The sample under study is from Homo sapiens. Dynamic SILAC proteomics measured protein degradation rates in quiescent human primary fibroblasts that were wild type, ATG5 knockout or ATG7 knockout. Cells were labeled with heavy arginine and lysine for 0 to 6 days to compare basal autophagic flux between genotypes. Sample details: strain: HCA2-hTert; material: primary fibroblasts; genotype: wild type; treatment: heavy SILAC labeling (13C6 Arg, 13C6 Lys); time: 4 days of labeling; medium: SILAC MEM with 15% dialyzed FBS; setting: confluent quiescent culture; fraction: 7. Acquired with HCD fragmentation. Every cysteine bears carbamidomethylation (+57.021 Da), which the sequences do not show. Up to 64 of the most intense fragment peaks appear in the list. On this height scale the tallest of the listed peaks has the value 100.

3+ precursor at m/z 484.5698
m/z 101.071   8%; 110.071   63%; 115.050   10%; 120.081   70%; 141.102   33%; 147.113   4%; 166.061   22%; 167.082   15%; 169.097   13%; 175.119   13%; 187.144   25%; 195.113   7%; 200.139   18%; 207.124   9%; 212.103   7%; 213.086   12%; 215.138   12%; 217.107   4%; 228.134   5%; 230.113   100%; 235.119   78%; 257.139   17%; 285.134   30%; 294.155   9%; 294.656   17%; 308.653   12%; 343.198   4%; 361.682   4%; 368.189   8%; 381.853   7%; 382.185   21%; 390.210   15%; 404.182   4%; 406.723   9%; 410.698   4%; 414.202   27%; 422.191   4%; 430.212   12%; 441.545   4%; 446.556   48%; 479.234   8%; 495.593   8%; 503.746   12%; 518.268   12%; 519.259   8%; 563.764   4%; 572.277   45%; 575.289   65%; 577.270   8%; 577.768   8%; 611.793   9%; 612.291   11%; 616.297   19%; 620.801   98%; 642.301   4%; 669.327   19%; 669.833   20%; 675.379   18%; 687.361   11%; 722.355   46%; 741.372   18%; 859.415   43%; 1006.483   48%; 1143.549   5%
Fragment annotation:
230.113 → int QT
620.801 → y10++
235.119 → int PH
120.081 → imm. F
575.289 → y5
110.071 → imm. H
446.556 → y11+++
1006.483 → y8
722.355 → y6
572.277 → y9++
859.415 → y7
285.134 → int HF
414.202 → y10+++
382.185 → int PHF
669.833 → y11++ isotope
669.327 → y11++
616.297 → int PPHFH
257.139 → int HF-CO
390.210 → y3
175.119 → y1
518.268 → y4
430.212 → y7++
503.746 → y8++
612.291 → y10-NH3++
115.050 → b1
207.124 → int PH-CO
611.793 → y10-H2O++
101.071 → imm. Q
195.113 → int PP
381.853 → y9+++
212.103 → b2
1143.549 → y9
361.682 → y6++
422.191 → int HFH
563.764 → y9-NH3++
Best match: (carb)-APPHFHFGQTNR
ID confidence: almost certain, 99%
Chemical formula: C65H90N22O17 | Monoisotopic mass: 1450.6854 Da | Backbone bonds with an ion: 10 of 11 | Measured neutral mass: 1450.688 Da